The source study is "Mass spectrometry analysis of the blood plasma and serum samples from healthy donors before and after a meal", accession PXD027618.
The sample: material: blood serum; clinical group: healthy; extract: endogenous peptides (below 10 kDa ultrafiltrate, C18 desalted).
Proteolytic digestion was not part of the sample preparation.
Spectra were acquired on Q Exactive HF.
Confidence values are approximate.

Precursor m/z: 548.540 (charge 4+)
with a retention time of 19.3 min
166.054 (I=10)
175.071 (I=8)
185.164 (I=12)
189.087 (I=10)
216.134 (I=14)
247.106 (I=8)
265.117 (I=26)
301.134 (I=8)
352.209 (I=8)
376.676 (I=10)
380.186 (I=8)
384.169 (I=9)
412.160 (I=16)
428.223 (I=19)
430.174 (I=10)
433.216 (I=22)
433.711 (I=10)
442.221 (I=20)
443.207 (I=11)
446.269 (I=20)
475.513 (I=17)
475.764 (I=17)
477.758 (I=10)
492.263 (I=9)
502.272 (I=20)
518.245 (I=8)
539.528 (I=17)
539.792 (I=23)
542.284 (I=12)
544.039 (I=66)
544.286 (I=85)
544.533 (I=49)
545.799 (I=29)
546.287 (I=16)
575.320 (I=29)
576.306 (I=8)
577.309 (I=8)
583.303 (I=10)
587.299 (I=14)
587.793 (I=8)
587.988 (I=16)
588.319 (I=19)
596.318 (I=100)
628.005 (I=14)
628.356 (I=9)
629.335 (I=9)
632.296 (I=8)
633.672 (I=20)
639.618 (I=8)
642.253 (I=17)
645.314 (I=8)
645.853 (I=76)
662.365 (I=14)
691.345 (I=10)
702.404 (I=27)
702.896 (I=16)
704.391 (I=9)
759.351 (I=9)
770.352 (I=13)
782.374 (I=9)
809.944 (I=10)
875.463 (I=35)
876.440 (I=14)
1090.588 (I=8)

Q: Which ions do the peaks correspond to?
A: 446.269 -> y4, 575.320 -> y5, 352.209 -> y6 2+, 875.463 -> y8, 502.272 -> y9 2+, 1090.588 -> y10, 545.799 -> y10 2+, 596.318 -> y11 2+, 645.853 -> y12 2+, 702.404 -> y13 2+, 587.988 -> y16 3+, 633.672 -> y17 3+, 475.513 -> y17 4+, 430.174 -> b3, 412.160 -> b3-H2O, 642.253 -> b5-H2O, 770.352 -> b6-H2O, 442.221 -> b7-H2O 2+, 542.284 -> b9-H2O 2+, 265.117 -> a2, 544.039 -> precursor-H2O 4+, 544.286 -> precursor-NH3 4+, 189.087 -> int TS, 216.134 -> int SK, 475.764 -> y17 4+ M+1, 544.533 -> precursor-NH3 4+ M+1, 588.319 -> y16 3+ M+1

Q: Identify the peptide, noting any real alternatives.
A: EYHTEKLVTSKGDKELRTG
Estimated confidence: confident, 99%
Competing matches: none